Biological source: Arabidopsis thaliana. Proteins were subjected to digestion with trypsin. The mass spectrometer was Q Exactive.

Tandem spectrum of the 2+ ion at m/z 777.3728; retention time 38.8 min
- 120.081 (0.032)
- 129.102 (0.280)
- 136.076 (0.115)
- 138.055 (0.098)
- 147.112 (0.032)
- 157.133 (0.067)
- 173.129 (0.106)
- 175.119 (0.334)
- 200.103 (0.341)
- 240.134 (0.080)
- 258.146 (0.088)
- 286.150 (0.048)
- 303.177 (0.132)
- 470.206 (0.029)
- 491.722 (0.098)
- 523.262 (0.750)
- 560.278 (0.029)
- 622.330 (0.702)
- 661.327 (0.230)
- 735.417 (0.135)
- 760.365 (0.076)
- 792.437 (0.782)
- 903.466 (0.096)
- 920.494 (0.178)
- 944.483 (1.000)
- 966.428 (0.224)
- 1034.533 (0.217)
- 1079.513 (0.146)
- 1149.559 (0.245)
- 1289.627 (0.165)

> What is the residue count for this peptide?
It has 14 residues.

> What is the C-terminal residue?
Arginine [R].

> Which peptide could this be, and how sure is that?
VTGM(+15.99)DNQGIVGYQR
Posterior probability: 99%

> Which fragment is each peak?
136.076 is Imm-Y | 173.129 is a2 | 175.119 is y1 | 240.134 is b3-H2O | 258.146 is b3 | 286.150 is y2-NH3 | 303.177 is y2 | 523.262 is y4 | 622.330 is y5 | 735.417 is y6 | 792.437 is y7 | 903.466 is y8-NH3 | 920.494 is y8 | 1034.533 is y9 | 1149.559 is y10 | 1289.627 is y12-CH4SO

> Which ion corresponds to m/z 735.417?
You are looking at y6 at m/z 735.417, which corresponds to the last 6 residues (IVGYQR), charge 1+.

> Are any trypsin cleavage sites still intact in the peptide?
Missed sites: 0.